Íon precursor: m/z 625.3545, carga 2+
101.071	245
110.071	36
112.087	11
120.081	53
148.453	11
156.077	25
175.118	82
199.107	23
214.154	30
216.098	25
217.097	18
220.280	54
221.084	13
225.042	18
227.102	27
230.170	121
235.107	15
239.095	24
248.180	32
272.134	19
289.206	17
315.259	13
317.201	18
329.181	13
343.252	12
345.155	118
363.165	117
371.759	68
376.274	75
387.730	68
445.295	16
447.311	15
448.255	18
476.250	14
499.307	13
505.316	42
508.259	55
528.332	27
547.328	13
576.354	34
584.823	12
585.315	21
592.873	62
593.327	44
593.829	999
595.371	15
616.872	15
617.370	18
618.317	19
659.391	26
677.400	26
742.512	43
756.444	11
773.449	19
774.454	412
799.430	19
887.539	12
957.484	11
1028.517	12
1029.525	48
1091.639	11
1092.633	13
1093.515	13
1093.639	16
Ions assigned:
m/z 101.071: imm(Q)
m/z 120.081: imm(F)
m/z 217.097: b2-H2O
m/z 230.170: whole tag
m/z 235.107: b2
m/z 329.181: internal SQI
m/z 345.155: b3-H2O
m/z 363.165: b3
m/z 376.274: y1
m/z 387.730: y5++
m/z 448.255: a4
m/z 476.250: b4
m/z 505.316: y2
m/z 576.354: y3
m/z 659.391: y4-H2O
m/z 677.400: y4
m/z 756.444: y5-H2O
m/z 774.454: y5
m/z 887.539: y6
Peptide call: FSQIPTAEK(tmt), confident, 99%
PTMs: a TMT 6/10/11-plex tag on K9 | Molecular formula: C54[13C]4H93N12[15N]O17 | Calculated mass: 1248.6917 Da | Share of listed intensity explained: 41% | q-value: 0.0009 | Source protein: Ribosomal silencing factor RsfS (rsfS, A0A6P1ZH61) | Species: Oceanidesulfovibrio marinus | Precursor neutral mass: 1248.694 Da | Residues whose order the peaks leave open: F1-S2

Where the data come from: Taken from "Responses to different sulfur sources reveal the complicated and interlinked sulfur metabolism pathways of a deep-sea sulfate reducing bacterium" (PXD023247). This sample is of Oceanidesulfovibrio marinus origin. Recorded for this sample: run type: fraction series; strain: CS1; material: cells. Protease used: trypsin. For these measurements the instrument was Q Exactive Plus and fragmentation was done by HCD.